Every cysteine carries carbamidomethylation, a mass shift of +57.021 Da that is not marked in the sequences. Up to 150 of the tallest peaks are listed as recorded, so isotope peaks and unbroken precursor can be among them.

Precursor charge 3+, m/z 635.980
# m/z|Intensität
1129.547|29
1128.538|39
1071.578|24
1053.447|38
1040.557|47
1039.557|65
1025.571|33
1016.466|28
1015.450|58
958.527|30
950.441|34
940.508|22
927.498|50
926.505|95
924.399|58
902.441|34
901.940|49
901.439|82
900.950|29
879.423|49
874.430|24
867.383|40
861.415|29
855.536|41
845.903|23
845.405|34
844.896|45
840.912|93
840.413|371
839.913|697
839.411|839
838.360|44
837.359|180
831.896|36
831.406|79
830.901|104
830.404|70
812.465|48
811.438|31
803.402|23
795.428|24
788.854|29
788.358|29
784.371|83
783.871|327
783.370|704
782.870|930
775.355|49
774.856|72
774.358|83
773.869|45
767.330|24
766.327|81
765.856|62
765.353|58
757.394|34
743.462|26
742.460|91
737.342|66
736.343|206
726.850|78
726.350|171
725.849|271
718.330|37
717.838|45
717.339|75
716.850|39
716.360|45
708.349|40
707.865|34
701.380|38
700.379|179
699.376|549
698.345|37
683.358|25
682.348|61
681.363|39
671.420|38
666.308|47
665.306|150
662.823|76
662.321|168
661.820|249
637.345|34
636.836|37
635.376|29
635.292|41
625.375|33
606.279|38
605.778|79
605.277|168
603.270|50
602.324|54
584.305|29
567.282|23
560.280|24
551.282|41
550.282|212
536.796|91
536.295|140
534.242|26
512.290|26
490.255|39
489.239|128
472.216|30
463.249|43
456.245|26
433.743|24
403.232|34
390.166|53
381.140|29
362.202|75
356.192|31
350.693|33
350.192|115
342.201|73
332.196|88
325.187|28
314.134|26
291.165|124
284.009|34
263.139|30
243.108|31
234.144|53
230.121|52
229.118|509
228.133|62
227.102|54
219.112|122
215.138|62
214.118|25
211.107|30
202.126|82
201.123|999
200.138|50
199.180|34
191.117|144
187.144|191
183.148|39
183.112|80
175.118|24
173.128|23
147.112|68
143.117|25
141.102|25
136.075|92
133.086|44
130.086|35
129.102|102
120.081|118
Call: DLLNQLREGMADSTAGSK
Match confidence: 99%
Other contenders: none
Mods: none
Chemical formula: C77H132N24O30S
Monoisotopic mass: 1904.9262 Da
Matched intensity: 65%
Bond coverage: 16 of 17
Peak annotations: 129.102 = y1-H2O, 130.086 = y1-NH3, 147.112 = y1, 200.138 = int LN-CO, 201.123 = a2, 202.126 = a2 13C, 211.107 = b2-H2O, 228.133 = int LN, 229.118 = b2, 230.121 = b2 13C, 234.144 = y2, 243.108 = int NQ, 291.165 = y3, 342.201 = b3, 356.192 = int LNQ, 362.202 = y4, 456.245 = b4, 463.249 = y5, 512.290 = int NQLR, 550.282 = y6, 551.282 = y6 13C, 584.305 = b5, 605.277 = y12^2+, 605.778 = y12^2+ 13C, 606.279 = y12^2+ 13C2, 661.820 = y13^2+, 662.321 = y13^2+ 13C, 662.823 = y13^2+ 13C2, 665.306 = y7, 666.308 = y7 13C, 716.850 = y14-H2O^2+, 717.339 = y14-NH3^2+, 717.838 = y14-NH3^2+ 13C, 718.330 = y8-H2O, 725.849 = y14^2+, 726.350 = y14^2+ 13C, 726.850 = y14^2+ 13C2, 736.343 = y8, 737.342 = y8 13C, 773.869 = y15-H2O^2+, 774.358 = y15-NH3^2+, 774.856 = y15-NH3^2+ 13C, 775.355 = y15-NH3^2+ 13C2, 782.870 = y15^2+, 783.370 = y15^2+ 13C, 783.871 = y15^2+ 13C2, 784.371 = y15^2+ 13C3, 830.404 = y16-H2O^2+, 830.901 = y16-NH3^2+, 831.406 = y16-NH3^2+ 13C, 839.411 = y16^2+, 839.913 = y16^2+ 13C, 840.413 = y16^2+ 13C2, 840.912 = y16^2+ 13C3, 867.383 = y9, 924.399 = y10, 1039.557 = b9, 1040.557 = b9 13C, 1053.447 = y11

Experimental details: Sample source (organism): Homo sapiens. Enzyme: trypsin. Ion dissociation was performed by HCD.